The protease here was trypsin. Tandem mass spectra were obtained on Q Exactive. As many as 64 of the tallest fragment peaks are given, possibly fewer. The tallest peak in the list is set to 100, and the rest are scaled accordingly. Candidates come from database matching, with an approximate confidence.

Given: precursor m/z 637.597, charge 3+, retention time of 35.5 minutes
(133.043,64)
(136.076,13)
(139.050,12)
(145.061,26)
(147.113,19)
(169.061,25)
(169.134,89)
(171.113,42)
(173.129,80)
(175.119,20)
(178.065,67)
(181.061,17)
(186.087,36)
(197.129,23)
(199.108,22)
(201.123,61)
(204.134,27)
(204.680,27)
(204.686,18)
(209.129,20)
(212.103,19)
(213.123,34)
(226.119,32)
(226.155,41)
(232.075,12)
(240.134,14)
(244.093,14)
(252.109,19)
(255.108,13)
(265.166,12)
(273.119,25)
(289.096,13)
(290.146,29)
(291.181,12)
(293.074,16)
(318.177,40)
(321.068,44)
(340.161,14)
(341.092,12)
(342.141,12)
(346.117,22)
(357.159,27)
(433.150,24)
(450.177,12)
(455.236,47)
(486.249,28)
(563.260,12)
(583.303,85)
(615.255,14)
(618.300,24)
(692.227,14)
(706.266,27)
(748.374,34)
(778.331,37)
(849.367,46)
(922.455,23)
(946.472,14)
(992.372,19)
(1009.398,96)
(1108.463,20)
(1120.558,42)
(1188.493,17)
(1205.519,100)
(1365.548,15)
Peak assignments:
- imm C(cam), 133.043
- imm Y, 136.076
- y1, 147.113
- a2, 173.129
- b2, 201.123
- y2, 204.134
- b3-H2O, 240.134
- int(SGQ-H2O), 255.108
- int(SGQ), 273.119
- y3, 318.177
- int(GQC(+57.02)), 346.117
- int(C(+57.02)PV), 357.159
- int(SGQC(+57.02)), 433.150
- y4, 455.236
- y5, 618.300
- b6, 706.266
- y6, 778.331
- y7, 849.367
- y8-NH3, 992.372
- y8, 1009.398
- y9, 1108.463
- y10-NH3, 1188.493
- y10, 1205.519
- y11, 1365.548
Leading candidate: ISGQC(+57.02)C(+57.02)PVC(+57.02)AC(+57.02)YHNGK - 99%
PTMs: carbamidomethylation on C5, carbamidomethylation on C6, carbamidomethylation on C9 and carbamidomethylation on C11; Chemical formula: C76H119N25O25S4; Bond coverage: 12 of 15; Order not fixed by the main ion series: I1-S2, G3-C5